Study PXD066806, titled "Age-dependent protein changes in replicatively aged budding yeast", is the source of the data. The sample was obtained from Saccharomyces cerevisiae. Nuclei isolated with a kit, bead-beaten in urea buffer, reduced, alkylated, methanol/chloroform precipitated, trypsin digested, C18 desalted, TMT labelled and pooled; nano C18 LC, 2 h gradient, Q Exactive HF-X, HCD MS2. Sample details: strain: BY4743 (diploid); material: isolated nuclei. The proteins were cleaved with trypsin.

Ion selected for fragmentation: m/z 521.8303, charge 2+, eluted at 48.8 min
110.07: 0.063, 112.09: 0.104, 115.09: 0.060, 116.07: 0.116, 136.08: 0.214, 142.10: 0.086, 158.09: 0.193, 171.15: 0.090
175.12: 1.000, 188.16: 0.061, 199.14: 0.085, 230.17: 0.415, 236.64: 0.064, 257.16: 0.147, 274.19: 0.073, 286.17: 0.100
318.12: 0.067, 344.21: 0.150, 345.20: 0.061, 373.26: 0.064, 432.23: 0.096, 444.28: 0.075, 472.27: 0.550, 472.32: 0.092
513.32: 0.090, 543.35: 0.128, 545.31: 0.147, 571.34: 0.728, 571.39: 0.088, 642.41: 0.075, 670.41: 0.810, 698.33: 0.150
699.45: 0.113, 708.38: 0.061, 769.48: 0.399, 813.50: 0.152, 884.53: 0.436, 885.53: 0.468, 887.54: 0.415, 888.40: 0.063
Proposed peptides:
- [TMT6plex]-NQVVVVR - 99%
PTMs: a TMT 6/10/11-plex tag on the N-terminus | Chemical formula: C43[13C]4H84N13[15N]O12 | Monoisotopic mass: 1041.6498 Da | Backbone bonds with an ion: 6 of 6 | Protein: Putative proline--tRNA ligase YHR020W (YHR020W, P38708) | Measured neutral mass: 1041.646 Da | Residues whose order the peaks leave open: none
Fragment matches:
y1 +R: 175.12
y2 +V: 274.19
y3 +V: 373.26
y4 +V: 472.32
y5 +V: 571.39
y6 +Q: 699.45
b1 +[TMT6plex]-N: 344.21
b2 +Q: 472.27
b3 +V: 571.34
b4 +V: 670.41
b5 +V: 769.48
y1-NH3: 158.09
y2-NH3: 257.16
a2: 444.28
a3: 543.35
a4: 642.41
precursor-NH3 2+: 513.32
int. VV-CO: 171.15
int. VV: 199.14
immonium R-NH3: 112.09
whole tag: 230.17